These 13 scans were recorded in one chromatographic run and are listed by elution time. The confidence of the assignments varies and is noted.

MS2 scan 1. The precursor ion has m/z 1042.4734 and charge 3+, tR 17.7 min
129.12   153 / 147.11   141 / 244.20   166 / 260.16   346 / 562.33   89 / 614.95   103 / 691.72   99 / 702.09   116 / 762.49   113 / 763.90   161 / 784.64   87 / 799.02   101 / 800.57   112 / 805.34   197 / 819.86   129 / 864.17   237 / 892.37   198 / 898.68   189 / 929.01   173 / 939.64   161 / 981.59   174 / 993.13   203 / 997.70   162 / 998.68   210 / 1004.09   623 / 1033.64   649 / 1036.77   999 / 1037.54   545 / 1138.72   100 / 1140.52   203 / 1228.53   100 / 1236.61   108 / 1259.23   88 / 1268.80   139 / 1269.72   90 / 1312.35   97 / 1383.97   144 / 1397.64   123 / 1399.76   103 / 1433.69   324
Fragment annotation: y_1-H2O 129.12, y_1 147.11, y_2 260.16, y_15^2 799.02, b_16^2 800.57, y_8 805.34, y_9 892.37, b_18^2 929.01, b_19^2 993.13, y_29^3 1004.09, y_11 1140.52, b_25-H2O^2 1259.23, y_27^2 1383.97, y_13 1397.64
Peptide: DSRPSQAAGDNQGDEAKEQTFSGGTSQDIK isolated at M+1 (confidence 75%); else something else (confidence 25%)

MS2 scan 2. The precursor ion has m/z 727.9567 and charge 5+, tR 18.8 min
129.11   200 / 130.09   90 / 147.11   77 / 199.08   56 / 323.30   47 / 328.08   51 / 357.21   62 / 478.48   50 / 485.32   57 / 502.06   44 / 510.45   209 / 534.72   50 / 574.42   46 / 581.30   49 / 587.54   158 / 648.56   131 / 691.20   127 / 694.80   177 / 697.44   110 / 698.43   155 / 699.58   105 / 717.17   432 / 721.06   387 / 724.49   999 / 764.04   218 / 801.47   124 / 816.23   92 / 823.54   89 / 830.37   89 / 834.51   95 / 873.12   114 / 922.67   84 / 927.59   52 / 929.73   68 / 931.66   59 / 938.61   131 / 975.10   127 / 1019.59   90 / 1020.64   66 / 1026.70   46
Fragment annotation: y_1-H2O 129.11, y_1 147.11, b_2-H2O 199.08, b_3-H2O 328.08, y_3 357.21, y_4 485.32, y_9^2 510.45, y_16^3 587.54, y_6 697.44, y_13^2 717.17, precursor-H2O^5 724.49, b_21^3 801.47, y_22^3 or b_22^3 830.37, b_23^3 873.12, y_8 922.67, b_16^2 938.61, y_9 1019.59, y_9 iso1 1020.64
Peptide: ESEKSLENETLNKEEDCHSPTSKPPKPDQPLK isolated at M+1 (confidence 85%); else something else (confidence 15%)
Elemental formula: C153H248N42O58S; Explained intensity: 57%; Protein: Eukaryotic translation initiation factor 4B (Eif4b, Q8BGD9)

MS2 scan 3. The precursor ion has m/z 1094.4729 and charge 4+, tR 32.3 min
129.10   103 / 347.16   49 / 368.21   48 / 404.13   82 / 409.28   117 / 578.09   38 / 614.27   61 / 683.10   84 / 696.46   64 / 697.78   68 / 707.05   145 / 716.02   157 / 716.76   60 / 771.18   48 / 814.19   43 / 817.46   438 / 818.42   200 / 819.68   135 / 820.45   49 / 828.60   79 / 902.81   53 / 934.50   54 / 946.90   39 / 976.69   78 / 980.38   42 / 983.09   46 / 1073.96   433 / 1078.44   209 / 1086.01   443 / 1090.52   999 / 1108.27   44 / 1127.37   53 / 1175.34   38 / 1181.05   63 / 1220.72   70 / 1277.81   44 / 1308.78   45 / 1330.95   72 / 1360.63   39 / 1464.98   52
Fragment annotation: y_1-H2O 129.10, b_3-H2O 368.21, y_6^2 409.28, b_6 696.46, y_12-H2O^2 707.05, y_12^2 716.02, b_15^2 771.18, y_6 817.46, y_6 iso1 818.42, b_16-H2O^2 or b_24^3 819.68, b_16^2 828.60, y_7-H2O 934.50, b_9-NH3 980.38, y_30-H2O^3 1078.44, b_21^2 1108.27, b_25-H2O^2 1277.81, y_37^3 1330.95, y_24^2 1360.63
Peptide: QEKPVNGEDKGDSGVDTQNSEGNADEEDPLGPNC(diox)YYDKTK (confidence 35%); else something else (confidence 65%)

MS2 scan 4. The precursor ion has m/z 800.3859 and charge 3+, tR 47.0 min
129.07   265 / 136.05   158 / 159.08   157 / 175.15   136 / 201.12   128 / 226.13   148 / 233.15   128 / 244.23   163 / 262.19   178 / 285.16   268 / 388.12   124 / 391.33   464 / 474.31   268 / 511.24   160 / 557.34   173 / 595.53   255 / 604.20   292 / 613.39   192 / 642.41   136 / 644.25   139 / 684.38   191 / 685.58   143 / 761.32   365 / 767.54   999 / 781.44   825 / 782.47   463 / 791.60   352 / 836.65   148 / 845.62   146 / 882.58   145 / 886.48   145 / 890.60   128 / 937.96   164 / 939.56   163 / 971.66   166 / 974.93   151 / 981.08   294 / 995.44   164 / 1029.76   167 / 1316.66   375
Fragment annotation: y_1 175.15, b_2-H2O 226.13, b_2 244.23, y_2 262.19, y_7^2 391.33, y_4 474.31, b_5-H3PO4 511.24, y_6 684.38, b_17-H3PO4^2 761.32, precursor-H3PO4^3 767.54, y_7 781.44, y_7 iso1 782.47, y_9 939.56, y_21^2 995.44, y_22-H3PO4^2 1029.76
Peptide: SRS(ph)PTPPSAAGLGSNSAPPIPDSR (confidence 50%); else SRSPT(ph)PPSAAGLGSNSAPPIPDSR (confidence 20%); else S(ph)RSPTPPSAAGLGSNSAPPIPDSR (confidence 10%); else SRSPTPPS(ph)AAGLGSNSAPPIPDSR (confidence 5%); else something else (confidence 15%)
Too few site-determining ions to place the modification firmly.
Protein: Calcium homeostasis endoplasmic reticulum protein (Cherp, Q8CGZ0)

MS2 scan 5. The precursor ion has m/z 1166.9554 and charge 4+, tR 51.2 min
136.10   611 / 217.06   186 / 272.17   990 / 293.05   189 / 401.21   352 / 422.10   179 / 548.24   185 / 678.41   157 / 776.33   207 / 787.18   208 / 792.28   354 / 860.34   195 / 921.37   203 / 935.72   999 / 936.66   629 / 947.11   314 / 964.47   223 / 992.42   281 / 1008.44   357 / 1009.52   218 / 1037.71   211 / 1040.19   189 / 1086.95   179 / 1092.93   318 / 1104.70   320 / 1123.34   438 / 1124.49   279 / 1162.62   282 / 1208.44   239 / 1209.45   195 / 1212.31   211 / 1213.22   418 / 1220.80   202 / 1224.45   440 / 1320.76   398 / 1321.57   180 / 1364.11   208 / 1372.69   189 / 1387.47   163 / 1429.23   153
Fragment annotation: Imm-Y 136.10, y_2 272.17, y_3 401.21, y_4 548.24, y_6 792.28, b_7 860.34, y_7 921.37, b_16^2 947.11, y_8 1008.44, y_8 iso1 1009.52, b_18^2 1040.19, b_19^2 1104.70, y_9 1123.34, y_9 iso1 1124.49, b_21^2 1212.31, y_10 1224.45, b_23^2 1320.76, b_24^2 1364.11, y_11 1387.47
Peptide: KNEEMEVMEVEDEGRSGEESESESEYEEYTDSEDEM(ox)EPR isolated at M+1 (confidence 25%); else KN(deam)EEMEVMEVEDEGRSGEESESESEYEEYTDSEDEM(ox)EPR (confidence 5%); else KNEEMEVMEVEDEGR(cit)SGEESESESEYEEYTDSEDEM(ox)EPR (confidence 5%); else something else (confidence 65%)

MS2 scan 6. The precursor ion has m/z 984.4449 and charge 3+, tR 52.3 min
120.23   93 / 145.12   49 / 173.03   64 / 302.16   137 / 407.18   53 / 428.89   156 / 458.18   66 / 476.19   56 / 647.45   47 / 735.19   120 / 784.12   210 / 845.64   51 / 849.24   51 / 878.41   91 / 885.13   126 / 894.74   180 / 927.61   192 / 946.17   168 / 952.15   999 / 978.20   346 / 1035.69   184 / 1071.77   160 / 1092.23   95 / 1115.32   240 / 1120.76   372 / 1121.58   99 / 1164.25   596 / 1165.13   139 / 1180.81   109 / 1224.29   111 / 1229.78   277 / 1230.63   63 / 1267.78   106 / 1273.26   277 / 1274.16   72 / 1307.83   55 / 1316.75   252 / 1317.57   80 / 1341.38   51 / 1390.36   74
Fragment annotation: Imm-F 120.23, a_2 145.12, b_2 173.03, b_3-H2O 302.16, b_4 407.18, y_7^2 428.89, b_5-H2O 476.19, y_11^2 647.45, y_14-H3PO4^2 735.19, y_14^2 784.12, y_25-H3PO4^3 845.64, y_25^3 878.41, y_16^2 885.13, y_26-H3PO4^3 894.74, precursor-H3PO4^3 952.15, y_18^2 978.20, y_19^2 1035.69, y_21-H3PO4^2 1071.77, y_20^2 1092.23, y_22-H3PO4^2 1115.32, y_21^2 1120.76, y_22^2 1164.25, y_23-H3PO4^2 1180.81, y_24-H3PO4^2 1224.29, y_23^2 1229.78, y_25-H3PO4^2 1267.78, y_24^2 1273.26, y_25-H2O^2 1307.83, y_25^2 1316.75, y_26-H3PO4^2 1341.38, y_26^2 1390.36
Peptide: ATFSSMSGLDSVSDSGEGRGS(ph)PLREVSR (confidence 30%); else something else (confidence 70%)

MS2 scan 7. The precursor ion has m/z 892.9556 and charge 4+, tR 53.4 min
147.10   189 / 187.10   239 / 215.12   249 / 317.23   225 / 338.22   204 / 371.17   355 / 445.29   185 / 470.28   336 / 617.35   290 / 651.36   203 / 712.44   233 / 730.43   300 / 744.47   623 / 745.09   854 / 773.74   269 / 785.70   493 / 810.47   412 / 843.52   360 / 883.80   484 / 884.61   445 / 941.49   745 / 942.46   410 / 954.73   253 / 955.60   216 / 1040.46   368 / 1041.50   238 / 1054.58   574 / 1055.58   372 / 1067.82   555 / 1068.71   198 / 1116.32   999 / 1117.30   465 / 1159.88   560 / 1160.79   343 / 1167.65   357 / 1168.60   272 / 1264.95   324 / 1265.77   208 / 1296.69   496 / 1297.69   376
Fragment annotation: b_6-H2O^2 317.23, b_3 338.22, b_6 651.36, y_6-NH3 or y_19^3 712.44, b_7-H2O 730.43, y_20^3 744.47, y_21^3 773.74, y_23^3 or y_7-NH3 843.52, y_17^2 954.73, b_9 1040.46, b_9 iso1 1041.50, y_19^2 1067.82, y_20^2 1116.32, y_21^2 1159.88, y_23^2 1264.95
Peptide: SHIPSEPYEPISPPQGPAVHEKQDSMLLLSQR isolated at M+1 (confidence 55%); else SHIPSEPYEPISPPQGPAVHEKQDSMLLLSQ(deam)R (confidence 20%); else something else (confidence 25%)
A deamidated peptide is hard to tell from a heavier isotope of the unmodified one.

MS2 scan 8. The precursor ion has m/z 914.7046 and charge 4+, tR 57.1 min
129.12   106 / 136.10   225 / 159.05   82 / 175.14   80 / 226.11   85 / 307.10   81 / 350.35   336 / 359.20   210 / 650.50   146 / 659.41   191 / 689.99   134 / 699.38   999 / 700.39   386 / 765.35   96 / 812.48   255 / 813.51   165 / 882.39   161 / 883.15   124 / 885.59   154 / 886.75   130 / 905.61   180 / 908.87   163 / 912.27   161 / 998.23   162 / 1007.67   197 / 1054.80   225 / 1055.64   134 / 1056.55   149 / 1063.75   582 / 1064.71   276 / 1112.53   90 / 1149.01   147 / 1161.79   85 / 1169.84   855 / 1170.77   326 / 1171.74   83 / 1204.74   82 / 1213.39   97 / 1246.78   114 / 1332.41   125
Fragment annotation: Imm-Y 136.10, y_1 175.14, y_6^2 350.35, y_3 359.20, y_12^2 659.41, y_6 699.38, y_6 iso1 700.39, y_14^2 765.35, y_7 812.48, y_7 iso1 813.51, b_15^2 885.59, b_16-H2O^2 912.27, b_18-H2O^2 998.23, b_19-H2O^2 1054.80, b_19^2 1063.75, b_20^2 1112.53, b_21^2 1169.84, b_23^2 1246.78
Peptide: KREDAITQQNTIQNEAATLPDPGTSYLPQDPSR isolated at M+1 (confidence 40%); else KREDAITQQN(deam)TIQNEAATLPDPGTSYLPQDPSR (confidence 15%); else KREDAITQ(deam)QNTIQNEAATLPDPGTSYLPQDPSR (confidence 10%); else KREDAITQQ(deam)NTIQNEAATLPDPGTSYLPQDPSR (confidence 10%); else something else (confidence 25%)

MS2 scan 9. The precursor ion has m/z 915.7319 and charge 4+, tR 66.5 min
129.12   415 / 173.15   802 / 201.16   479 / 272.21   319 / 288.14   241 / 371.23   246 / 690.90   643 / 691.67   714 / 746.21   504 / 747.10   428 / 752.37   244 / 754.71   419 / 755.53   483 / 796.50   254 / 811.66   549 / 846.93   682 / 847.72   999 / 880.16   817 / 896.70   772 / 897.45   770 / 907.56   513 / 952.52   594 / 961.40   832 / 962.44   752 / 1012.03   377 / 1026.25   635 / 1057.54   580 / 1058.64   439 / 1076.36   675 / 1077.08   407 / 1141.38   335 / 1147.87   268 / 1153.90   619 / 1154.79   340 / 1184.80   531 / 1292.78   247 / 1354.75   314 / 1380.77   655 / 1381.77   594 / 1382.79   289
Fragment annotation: y_1-H2O 129.12, a_2 173.15, b_2 201.16, b_3 288.14, y_3-NH3 371.23, b_16-H2O^2 796.50, y_15^2 847.72, b_9 952.52, y_17^2 961.40, y_18^2 1026.25, y_9 1057.54, y_9 iso1 1058.64, y_19^2 1077.08, y_20^2 1141.38, y_21^2 1184.80, b_13 1292.78, y_25^2 1354.75, y_12 1380.77, y_12 iso1 1381.77
Peptide: SISYSSQKAPSGVSETEEVALQ(deam)PLLTPKDEVQLK (confidence 35%); else SISYSSQKAPSGVSETEEVALQPLLTPKDEVQLK isolated at M+1 (confidence 30%); else SISYSSQKAPSGVSETEEVALQPLLTPKDEVQ(deam)LK (confidence 15%); else something else (confidence 20%)

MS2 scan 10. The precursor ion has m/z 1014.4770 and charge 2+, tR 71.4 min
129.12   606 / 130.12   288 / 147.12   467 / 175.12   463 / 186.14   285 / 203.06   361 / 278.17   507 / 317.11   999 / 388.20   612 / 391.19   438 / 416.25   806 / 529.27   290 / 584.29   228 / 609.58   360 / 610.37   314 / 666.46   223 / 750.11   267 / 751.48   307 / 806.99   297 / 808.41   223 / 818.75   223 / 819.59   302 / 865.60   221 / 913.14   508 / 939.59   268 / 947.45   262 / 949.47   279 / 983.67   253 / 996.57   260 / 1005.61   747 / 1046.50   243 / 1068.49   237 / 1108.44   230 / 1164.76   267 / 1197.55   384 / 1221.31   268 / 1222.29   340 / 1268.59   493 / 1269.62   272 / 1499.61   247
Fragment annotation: none
Peptide: no reliable match

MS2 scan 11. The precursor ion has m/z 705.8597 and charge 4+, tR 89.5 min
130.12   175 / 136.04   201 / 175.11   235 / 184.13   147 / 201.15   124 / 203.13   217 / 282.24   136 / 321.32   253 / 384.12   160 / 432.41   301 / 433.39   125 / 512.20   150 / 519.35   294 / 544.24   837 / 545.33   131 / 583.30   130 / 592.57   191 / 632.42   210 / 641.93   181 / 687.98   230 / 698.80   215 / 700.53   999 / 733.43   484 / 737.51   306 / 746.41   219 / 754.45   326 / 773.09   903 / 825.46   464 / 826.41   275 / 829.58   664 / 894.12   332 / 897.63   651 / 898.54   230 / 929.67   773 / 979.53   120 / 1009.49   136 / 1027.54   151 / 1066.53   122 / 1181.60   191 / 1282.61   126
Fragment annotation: y_1-NH3 130.12, Imm-Y 136.04, a_2 175.11, b_2 203.13, b_3-H2O 282.24, y_5 519.35, b_6 583.30, y_6 632.42, y_12^2 641.93, y_7 733.43, b_7 746.41, b_8-H2O 825.46, b_8-H2O iso1 826.41, y_18^2 897.63, y_9 979.53, b_10-H2O 1009.49, b_10 1027.54, y_10 1066.53, y_11 or b_12 1181.60, y_12 1282.61
Peptide: TTPPSVYPLAPGSAAQTN(deam)SM(ox)VTLGCLVK (confidence 85%); else something else (confidence 15%)
Elemental formula: C123H202N30O41S2; Precursor mass error: +0.4 ppm; Explained intensity: 39%

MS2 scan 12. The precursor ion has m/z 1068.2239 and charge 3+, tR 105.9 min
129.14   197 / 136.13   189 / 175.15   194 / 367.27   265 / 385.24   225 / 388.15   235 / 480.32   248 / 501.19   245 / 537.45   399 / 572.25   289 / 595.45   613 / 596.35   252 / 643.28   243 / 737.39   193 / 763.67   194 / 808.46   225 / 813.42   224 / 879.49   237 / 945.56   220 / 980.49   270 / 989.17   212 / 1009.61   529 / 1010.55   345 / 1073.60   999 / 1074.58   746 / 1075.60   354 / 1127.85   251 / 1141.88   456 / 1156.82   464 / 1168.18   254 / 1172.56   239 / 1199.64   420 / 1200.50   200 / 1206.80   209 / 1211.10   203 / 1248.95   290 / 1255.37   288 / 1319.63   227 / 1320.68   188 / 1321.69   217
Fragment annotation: y_1 175.15, b_4-H2O 367.27, b_4 385.24, b_5-H2O or y_4-H2O 480.32, y_5 595.45, y_5 iso1 596.35, b_16-H2O^2 763.67, y_7 813.42, b_21^2 1073.60, y_10 1156.82, y_11 1319.63, y_11 iso1 1320.68
Peptide: AVLTIDETGTEAAAVTVLQM(diox)VPM(ox)SMPPILR (confidence 35%); else something else (confidence 65%)

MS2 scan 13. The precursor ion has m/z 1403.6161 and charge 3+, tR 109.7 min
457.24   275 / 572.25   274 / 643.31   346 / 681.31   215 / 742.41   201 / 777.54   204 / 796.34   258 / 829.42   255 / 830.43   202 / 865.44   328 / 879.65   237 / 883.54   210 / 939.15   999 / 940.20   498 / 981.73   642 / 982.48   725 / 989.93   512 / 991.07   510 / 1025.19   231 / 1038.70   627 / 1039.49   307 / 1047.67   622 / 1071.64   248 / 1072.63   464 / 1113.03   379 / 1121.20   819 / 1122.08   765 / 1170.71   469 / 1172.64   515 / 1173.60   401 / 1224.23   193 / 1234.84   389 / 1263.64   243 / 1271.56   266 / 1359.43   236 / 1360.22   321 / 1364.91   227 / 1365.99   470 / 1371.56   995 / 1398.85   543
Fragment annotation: y_3 457.24, y_4 572.25, y_5 643.31, b_6 681.31, y_6 742.41, b_14-H3PO4^2 777.54, b_7 796.34, y_7 829.42, b_8-H3PO4 865.44, b_15^2 883.54, b_18^2 1047.67, y_9 1071.64, b_19^2 1121.20, b_20^2 1170.71, y_10 1172.64, y_10 iso1 1173.60, b_21^2 1234.84, y_11 1271.56, y_36-H2O^3 1359.43
Peptide: DQGSRHDS(ph)EQDNSDNNTIFVQGLGENVTIESVADYFK (confidence 40%); else DQGSRHDSEQDNS(ph)DNNTIFVQGLGENVTIESVADYFK (confidence 30%); else DQGS(ph)RHDSEQDNSDNNTIFVQGLGENVTIESVADYFK (confidence 20%)
Too few site-determining ions to place the modification firmly.

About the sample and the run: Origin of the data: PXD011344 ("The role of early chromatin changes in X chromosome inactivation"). The specimen is from Mus musculus. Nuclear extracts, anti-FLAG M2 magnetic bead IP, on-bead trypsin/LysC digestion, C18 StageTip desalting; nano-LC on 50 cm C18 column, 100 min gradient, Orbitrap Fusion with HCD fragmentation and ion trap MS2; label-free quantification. Sample details: strain: TX1072 female embryonic stem cell line or derived clone; material: embryonic stem cell nuclear extract; extract: anti-FLAG immunoprecipitation, on-bead digest. Protease used: trypsin. Acquired on Orbitrap Fusion with HCD. The fragment scans are low resolution (about ±0.5 m/z).